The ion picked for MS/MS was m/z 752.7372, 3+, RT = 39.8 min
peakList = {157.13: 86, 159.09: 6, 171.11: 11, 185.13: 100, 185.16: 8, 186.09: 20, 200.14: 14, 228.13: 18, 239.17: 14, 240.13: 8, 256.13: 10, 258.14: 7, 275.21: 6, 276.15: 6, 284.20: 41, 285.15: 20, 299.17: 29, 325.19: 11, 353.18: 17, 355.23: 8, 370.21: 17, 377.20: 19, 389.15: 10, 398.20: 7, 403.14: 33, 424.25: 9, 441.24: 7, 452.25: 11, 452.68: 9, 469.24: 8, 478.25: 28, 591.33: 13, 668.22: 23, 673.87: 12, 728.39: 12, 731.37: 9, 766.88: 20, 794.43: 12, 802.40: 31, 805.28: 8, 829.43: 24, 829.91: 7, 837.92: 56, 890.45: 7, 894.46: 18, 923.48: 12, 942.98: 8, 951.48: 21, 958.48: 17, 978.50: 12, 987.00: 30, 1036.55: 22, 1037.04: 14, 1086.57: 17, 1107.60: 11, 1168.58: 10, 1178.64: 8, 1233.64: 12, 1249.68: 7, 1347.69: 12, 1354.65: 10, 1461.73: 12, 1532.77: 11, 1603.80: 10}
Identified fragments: 157.13 (a2); 171.11 (int. VA); 185.13 (b2); 186.09 (int. AN); 200.14 (int. NL-CO); 228.13 (int. NL); 258.14 (y2-H2O); 276.15 (y2); 284.20 (b3); 285.15 (int. VAN); 299.17 (int. ANL); 355.23 (b4); 370.21 (int. ANLA); 377.20 (y3); 452.25 (b5-NH3); 478.25 (y4); 591.33 (y5); 728.39 (y6); 731.37 (y12²⁺); 766.88 (y13²⁺); 802.40 (y14²⁺); 837.92 (y15²⁺); 894.46 (y16²⁺); 942.98 (y17-NH3²⁺); 951.48 (y17²⁺); 958.48 (y8); 978.50 (y18-NH3²⁺); 987.00 (y18²⁺); 1086.57 (y9); 1233.64 (y10); 1347.69 (y11); 1461.73 (y12); 1532.77 (y13); 1603.80 (y14)
Ranking: {"ALVANLAAANNFKETHLTTEK": "99%"}
Mods: none | Calculated mass: 2255.1910 Da | Mass error: -0.5 ppm | Bonds covered: 17 of 20 | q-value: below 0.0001 | Taxon: Phaeodactylum tricornutum | Residues whose order the peaks leave open: A1-L2, E14-T15, E20-K21
Further peaks fit a co-eluting peptide: HNDDDAHVWSSEAGGSFTVVK, 3+, precursor 753.34. Ions: 668.22 (b6); 794.43 (y8); 1168.58 (y12); 1354.65 (y13)

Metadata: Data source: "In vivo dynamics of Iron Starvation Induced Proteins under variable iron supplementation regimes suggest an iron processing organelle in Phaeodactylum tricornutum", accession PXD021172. Sample origin: Phaeodactylum tricornutum. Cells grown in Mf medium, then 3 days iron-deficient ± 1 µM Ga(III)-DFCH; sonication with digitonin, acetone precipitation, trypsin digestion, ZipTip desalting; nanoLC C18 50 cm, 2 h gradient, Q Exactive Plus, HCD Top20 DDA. The sample: material: cells. The proteins were cleaved with trypsin. The measurements were made on Q Exactive Plus.